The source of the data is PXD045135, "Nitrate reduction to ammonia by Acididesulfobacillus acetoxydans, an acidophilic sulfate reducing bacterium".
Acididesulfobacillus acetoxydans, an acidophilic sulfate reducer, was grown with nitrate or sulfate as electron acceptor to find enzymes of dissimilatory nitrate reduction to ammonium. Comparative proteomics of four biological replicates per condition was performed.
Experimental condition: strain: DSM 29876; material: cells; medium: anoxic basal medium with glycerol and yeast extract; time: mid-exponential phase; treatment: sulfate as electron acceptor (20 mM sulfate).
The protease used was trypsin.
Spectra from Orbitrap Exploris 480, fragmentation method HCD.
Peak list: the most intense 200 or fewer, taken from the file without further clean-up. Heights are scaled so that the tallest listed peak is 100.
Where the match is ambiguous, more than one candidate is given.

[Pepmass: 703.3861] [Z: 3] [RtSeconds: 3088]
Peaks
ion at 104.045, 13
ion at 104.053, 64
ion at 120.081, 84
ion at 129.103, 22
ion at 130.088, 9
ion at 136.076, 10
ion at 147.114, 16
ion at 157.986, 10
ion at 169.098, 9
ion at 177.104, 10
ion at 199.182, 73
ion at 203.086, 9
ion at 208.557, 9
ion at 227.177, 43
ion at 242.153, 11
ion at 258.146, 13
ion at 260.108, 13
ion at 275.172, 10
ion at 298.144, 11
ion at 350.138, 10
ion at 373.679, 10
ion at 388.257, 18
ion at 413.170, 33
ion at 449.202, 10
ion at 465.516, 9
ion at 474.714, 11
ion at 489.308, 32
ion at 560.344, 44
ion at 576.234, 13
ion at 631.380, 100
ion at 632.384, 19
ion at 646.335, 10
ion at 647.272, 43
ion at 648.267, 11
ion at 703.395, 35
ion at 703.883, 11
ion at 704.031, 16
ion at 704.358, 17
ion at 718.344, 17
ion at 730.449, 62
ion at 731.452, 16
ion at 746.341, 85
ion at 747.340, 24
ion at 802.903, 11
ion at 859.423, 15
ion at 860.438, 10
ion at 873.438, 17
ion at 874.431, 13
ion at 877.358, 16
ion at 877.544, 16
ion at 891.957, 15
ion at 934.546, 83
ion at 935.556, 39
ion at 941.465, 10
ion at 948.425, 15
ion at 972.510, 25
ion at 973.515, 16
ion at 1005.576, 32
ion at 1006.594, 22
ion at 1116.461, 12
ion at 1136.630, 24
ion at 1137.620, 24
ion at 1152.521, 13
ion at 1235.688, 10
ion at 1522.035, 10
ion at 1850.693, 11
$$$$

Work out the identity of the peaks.
imm(M) 104.05; imm(F) 120.08; y1-H2O 129.10; y1-NH3 130.09; imm(Y) 136.08; y1 147.11; int(PA) 169.10; a2 199.18; int(MA) 203.09; b2 227.18; int(LQ) 242.15; y2-NH3 258.15; int(MAG) 260.11; y2 275.17; int(PAE) 298.14; int(DYA) 350.14; y3 388.26; int(PAED) 413.17; int(DYAV) 449.20; y4 489.31; y5 560.34; int(PAEDY) 576.23; y6 631.38; y6+i 632.38; int(PAEDYA) 647.27; y7 730.45; y7+i 731.45; b8 873.44; y9 934.55; y9+i 935.56; b9 972.51; b9+i 973.52; y10 1005.58; y11 1136.63; y12 1235.69

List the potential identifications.
ILPAEDYAVMAGFVAATLQK 0.90

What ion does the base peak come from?
At m/z 631.380 the ion is y6, which denotes the last 6 residues (AATLQK), charge 1+.

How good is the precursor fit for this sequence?
m/z (calc) = 703.3747; error = +16.2 ppm.